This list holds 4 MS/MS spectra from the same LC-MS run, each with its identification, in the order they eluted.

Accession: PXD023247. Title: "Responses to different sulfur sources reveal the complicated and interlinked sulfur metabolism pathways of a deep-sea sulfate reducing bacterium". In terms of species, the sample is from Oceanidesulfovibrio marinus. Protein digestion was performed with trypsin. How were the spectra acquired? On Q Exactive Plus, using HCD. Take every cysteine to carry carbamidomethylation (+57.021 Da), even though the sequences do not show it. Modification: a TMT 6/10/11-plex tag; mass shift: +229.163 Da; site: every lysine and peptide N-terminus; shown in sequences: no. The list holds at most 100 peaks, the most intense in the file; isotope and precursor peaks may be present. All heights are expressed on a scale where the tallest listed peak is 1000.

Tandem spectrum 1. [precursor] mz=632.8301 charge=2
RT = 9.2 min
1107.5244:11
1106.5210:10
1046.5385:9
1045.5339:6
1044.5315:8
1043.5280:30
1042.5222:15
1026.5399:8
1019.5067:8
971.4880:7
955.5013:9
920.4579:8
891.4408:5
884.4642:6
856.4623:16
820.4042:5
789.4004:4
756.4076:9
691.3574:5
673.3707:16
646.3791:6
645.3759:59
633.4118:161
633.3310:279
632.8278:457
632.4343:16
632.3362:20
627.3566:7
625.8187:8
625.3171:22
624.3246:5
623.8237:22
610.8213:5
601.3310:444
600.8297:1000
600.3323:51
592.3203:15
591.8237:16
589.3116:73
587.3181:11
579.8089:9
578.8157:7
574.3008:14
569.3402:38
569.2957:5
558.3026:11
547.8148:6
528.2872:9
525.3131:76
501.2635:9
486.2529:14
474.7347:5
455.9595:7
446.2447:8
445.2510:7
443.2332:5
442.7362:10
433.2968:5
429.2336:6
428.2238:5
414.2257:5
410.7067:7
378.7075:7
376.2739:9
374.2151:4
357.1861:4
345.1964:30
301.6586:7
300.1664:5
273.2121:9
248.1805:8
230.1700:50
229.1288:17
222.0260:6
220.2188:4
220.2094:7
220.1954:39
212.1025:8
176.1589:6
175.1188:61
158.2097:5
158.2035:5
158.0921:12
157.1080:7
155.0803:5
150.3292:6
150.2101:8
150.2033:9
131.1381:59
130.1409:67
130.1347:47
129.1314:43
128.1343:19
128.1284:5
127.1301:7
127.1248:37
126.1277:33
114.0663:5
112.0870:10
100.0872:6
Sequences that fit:
* DTQVM[+15.9949]AGAAR, probability 90%
Mods: oxidation on M5
Assigned peaks:
  600.8297 parent-CH4SO++
  632.8278 parent++
  601.3310 parent-CH4SO++ isotope
  633.3310 parent++ isotope
  130.1409 tag reporter
  175.1188 y1
  645.3759 a4
  131.1381 tag reporter
  230.1700 tag ion
  130.1347 tag reporter
  129.1314 tag reporter
  127.1248 tag reporter
  126.1277 tag reporter
  345.1964 b1
  623.8237 parent-H2O++
  128.1343 tag reporter
  229.1288 y2-NH3
  856.4623 y9-CH4SO
  673.3707 b4
  574.3008 b3
  158.0921 y1-NH3
  112.0870 imm. R-NH3
  756.4076 b5-CH4SO
  955.5013 b8-CH4SO
  528.2872 y6-CH4SO
  1019.5067 b8
  446.2447 b2
  920.4579 y9
  1026.5399 b9-CH4SO
  445.2510 y5
  157.1080 y1-H2O
  627.3566 y7-CH4SO
  127.1301 tag reporter
  884.4642 b7-CH4SO
  646.3791 a4 isotope
  128.1284 tag reporter
  428.2238 y5-NH3
  300.1664 y3-NH3
  891.4408 b6
  691.3574 y7
  820.4042 b5
  624.3246 parent-H2O++ isotope
  374.2151 y4
  357.1861 y4-NH3

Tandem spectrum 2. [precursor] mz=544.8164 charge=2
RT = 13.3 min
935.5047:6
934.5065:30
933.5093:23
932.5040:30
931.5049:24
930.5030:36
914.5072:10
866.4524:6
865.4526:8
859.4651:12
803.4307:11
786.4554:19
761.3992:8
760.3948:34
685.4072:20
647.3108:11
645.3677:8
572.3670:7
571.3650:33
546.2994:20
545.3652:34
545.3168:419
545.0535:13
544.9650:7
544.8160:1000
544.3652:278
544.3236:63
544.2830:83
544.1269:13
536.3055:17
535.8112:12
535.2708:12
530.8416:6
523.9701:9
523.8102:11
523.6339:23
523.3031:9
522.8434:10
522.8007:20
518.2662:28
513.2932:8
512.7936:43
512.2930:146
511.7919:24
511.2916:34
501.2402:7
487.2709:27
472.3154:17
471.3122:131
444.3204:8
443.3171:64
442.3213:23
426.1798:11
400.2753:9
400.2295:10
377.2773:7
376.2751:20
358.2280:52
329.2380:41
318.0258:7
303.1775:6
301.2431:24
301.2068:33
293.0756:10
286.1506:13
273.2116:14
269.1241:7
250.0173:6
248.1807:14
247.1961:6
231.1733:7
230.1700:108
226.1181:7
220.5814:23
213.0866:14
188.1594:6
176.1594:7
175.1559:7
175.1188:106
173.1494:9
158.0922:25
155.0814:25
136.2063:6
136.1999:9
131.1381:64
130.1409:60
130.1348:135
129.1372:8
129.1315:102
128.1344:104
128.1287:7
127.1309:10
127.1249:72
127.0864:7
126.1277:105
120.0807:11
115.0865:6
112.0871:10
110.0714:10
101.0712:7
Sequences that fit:
* VIENTQR, probability 99%
Mods: only the fixed ones
Assigned peaks:
  544.8160 parent++
  545.3168 parent++ isotope
  130.1348 tag reporter
  230.1700 tag ion
  175.1188 y1
  126.1277 tag reporter
  128.1344 tag reporter
  129.1315 tag reporter
  127.1249 tag reporter
  131.1381 tag reporter
  130.1409 tag reporter
  329.2380 b1
  760.3948 y6
  571.3650 b3
  518.2662 y4
  158.0922 y1-NH3
  301.2431 a1
  442.3213 b2
  685.4072 b4
  786.4554 b5
  536.3055 parent-NH3++
  286.1506 y2-NH3
  535.8112 parent-H2O++
  647.3108 y5
  127.1309 tag reporter
  112.0871 imm. R-NH3
  914.5072 b6
  761.3992 y6 isotope
  129.1372 tag reporter
  231.1733 tag ion isotope
  501.2402 y4-NH3
  572.3670 b3 isotope
  101.0712 imm. Q
  128.1287 tag reporter
  303.1775 y2

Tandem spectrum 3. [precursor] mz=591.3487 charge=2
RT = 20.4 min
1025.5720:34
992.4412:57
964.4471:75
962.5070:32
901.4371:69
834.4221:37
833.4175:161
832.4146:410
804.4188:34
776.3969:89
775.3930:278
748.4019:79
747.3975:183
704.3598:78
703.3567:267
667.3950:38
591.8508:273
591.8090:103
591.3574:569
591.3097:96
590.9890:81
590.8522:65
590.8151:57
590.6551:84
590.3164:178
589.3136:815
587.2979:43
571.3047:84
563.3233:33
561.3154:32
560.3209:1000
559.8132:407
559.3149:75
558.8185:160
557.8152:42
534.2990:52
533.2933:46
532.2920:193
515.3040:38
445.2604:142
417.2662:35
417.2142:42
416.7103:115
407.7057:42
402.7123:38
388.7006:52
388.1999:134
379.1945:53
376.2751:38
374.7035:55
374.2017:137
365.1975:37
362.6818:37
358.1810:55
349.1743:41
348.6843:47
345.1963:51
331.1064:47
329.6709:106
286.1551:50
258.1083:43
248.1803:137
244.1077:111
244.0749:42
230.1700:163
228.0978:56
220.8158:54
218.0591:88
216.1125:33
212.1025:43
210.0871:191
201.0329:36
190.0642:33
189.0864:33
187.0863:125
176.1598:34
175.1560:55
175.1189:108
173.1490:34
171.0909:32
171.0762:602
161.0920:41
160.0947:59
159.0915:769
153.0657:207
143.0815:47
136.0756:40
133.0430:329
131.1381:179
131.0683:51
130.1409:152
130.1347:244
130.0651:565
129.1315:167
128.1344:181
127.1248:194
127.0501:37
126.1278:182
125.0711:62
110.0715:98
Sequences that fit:
* DAVYAGK, probability 90%
Mods: only the fixed ones
Assigned peaks:
  130.1347 tag reporter
  127.1248 tag reporter
  126.1278 tag reporter
  128.1344 tag reporter
  131.1381 tag reporter
  129.1315 tag reporter
  230.1700 tag ion
  130.1409 tag reporter
  345.1963 b1
  136.0756 imm. Y
  515.3040 b3
  376.2751 y1
  667.3950 y4

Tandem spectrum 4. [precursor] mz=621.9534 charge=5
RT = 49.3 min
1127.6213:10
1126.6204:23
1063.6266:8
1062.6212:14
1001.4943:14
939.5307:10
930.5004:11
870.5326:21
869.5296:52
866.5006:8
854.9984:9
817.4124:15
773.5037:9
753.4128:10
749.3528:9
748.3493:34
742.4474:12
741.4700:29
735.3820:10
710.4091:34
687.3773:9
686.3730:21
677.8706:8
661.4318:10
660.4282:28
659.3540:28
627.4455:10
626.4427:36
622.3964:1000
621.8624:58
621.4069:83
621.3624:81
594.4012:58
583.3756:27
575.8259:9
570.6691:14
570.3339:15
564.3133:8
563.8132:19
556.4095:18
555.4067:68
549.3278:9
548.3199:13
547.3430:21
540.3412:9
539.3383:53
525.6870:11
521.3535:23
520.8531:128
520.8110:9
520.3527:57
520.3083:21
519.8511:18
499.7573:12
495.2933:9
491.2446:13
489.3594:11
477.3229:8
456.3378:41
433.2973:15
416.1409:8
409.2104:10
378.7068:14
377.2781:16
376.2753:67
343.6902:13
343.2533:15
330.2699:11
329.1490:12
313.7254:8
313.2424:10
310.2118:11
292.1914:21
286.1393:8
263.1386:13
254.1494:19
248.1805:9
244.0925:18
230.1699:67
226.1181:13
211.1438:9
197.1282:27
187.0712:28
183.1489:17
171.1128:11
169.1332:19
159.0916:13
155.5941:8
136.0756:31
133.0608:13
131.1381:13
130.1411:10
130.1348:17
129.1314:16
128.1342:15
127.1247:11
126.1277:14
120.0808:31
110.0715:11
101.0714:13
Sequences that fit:
* LIVADQIADDNPQKPVLMM[+15.9949]YK, probability 98%
Mods: oxidation on M19
Assigned peaks:
  555.4067 b3
  230.1699 tag ion
  376.2753 y1
  539.3383 y2
  869.5296 b6
  456.3378 b2
  626.4427 b4
  136.0756 imm. Y
  741.4700 b5
  583.3756 PQK internal
  1126.6204 y7
  870.5326 b6 isotope
  686.3730 y3
  563.8132 y7++
  556.4095 b3 isotope
  130.1348 tag reporter
  129.1314 tag reporter
  377.2781 y1 isotope
  570.3339 y10+++
  128.1342 tag reporter
  817.4124 y4
  343.2533 b1
  1062.6212 y7-CH4SO
  126.1277 tag reporter
  570.6691 y10+++ isotope
  131.1381 tag reporter
  101.0714 imm. Q
  343.6902 y3++
  742.4474 y8++
  127.1247 tag reporter
  310.2118 PVL internal
  930.5004 y5
  1127.6213 y7 isotope
  130.1411 tag reporter
  627.4455 b4 isotope
  409.2104 y4++
  753.4128 y4-CH4SO
  687.3773 y3 isotope
  540.3412 y2 isotope
  854.9984 y10++
  495.2933 y8+++
  564.3133 y7++ isotope
  416.1409 ADDN internal
  866.5006 y5-CH4SO
  286.1393 VAD internal
  1063.6266 y7-CH4SO isotope